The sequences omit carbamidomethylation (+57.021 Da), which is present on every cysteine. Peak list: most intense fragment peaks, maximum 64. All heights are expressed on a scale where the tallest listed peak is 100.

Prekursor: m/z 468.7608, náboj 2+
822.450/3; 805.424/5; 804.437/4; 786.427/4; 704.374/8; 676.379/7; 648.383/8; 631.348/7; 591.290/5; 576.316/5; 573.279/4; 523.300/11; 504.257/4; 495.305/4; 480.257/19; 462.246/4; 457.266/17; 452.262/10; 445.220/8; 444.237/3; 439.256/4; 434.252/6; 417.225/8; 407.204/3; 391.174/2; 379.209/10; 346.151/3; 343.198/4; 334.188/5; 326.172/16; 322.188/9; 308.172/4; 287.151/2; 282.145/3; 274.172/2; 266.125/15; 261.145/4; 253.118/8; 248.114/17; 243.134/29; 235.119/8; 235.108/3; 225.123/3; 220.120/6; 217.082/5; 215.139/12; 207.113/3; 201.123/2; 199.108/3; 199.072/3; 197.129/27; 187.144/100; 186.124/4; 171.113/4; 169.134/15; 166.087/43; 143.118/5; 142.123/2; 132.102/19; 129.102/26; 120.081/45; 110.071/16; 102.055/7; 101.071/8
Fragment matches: 132.102 y1+ +L, 261.145 y2+ +E, 457.266 y4+ +PV, 215.139 b2+ +TL, 343.198 b3+ +Q, 480.257 b4+ +H, 676.379 b6+ +PV, 805.424 b7+ +E, 243.134 y2-H2O+, 439.256 y4-H2O+, 576.316 y5-H2O+, 704.374 y6-H2O+, 197.129 b2-H2O+, 326.172 b3-NH3+, 462.246 b4-H2O+, 187.144 a2+, 452.262 a4+, 648.383 a6+, 235.119 int. HP, 266.125 int. QH, 334.188 int. HPV, 379.209 int. LQH, 101.071 immonium Q, 102.055 immonium E, 110.071 immonium H
Candidates:
1. TLQHPVEL, confident, 99%
Molecular formula: C42H69N11O13; Theoretical neutral mass: 935.5076 Da; Precursor error: -0.6 ppm; Bond coverage: 5 of 7; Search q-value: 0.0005; Organism: Caenorhabditis elegans; Neutral mass: 935.507 Da

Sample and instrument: The sample derives from Caenorhabditis elegans. Cleavage enzyme: chymotrypsin.